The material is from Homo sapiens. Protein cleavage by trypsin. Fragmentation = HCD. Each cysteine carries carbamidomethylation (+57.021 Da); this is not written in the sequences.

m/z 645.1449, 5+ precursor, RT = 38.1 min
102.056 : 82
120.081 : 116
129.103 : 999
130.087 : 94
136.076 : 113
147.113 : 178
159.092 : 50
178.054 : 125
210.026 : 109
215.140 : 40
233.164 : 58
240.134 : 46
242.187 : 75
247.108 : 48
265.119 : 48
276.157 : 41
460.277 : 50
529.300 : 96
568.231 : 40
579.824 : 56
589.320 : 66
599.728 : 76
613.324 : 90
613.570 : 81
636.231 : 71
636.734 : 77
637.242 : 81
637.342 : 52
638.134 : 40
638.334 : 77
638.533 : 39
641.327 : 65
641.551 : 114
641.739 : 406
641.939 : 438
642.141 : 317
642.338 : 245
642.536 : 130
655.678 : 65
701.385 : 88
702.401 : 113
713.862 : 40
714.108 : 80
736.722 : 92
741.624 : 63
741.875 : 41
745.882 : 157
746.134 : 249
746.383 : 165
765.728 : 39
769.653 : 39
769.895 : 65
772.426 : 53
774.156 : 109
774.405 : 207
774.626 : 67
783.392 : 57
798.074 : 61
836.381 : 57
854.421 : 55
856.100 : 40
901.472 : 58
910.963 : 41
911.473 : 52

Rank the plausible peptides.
{"KLKGTEDELDKYSEALKDAQEKLELAEK": "99%"}

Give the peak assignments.
m/z 147.11: y1
m/z 276.16: y2
m/z 460.28: y4
m/z 589.32: y5
m/z 702.40: y6
m/z 579.82: y10++
m/z 637.34: y11++
m/z 701.39: y12++
m/z 529.30: y14+++
m/z 655.68: y17+++
m/z 736.72: y19+++
m/z 774.41: y20+++
m/z 242.19: b2
m/z 772.43: b7
m/z 901.47: b8
m/z 854.42: b15++
m/z 910.96: b16++
m/z 798.07: b21+++
m/z 129.10: y1-H2O
m/z 130.09: y1-NH3
m/z 745.88: b13-NH3++
m/z 641.55: precursor-H2O^5
m/z 641.74: precursor-NH3^5
m/z 102.06: imm(E)
m/z 136.08: imm(Y)
m/z 641.94: precursor-NH3^5 13C
m/z 642.14: precursor-NH3^5 13C2
m/z 642.34: precursor-NH3^5 13C3
m/z 746.38: b13-NH3++ 13C

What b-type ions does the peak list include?
b2, b7, b8, b15, b16 and b21.

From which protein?
Tropomyosin alpha-3 chain (TPM3, P06753), residues 50 to 77; number of other genes with the same peptide: 1.

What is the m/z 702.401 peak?
m/z 702.401 = y6; the last 6 residues (LELAEK), charge 1+.

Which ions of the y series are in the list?
y1, y2, y4, y5, y6, y10, y11, y12, y14, y17, y19 and y20.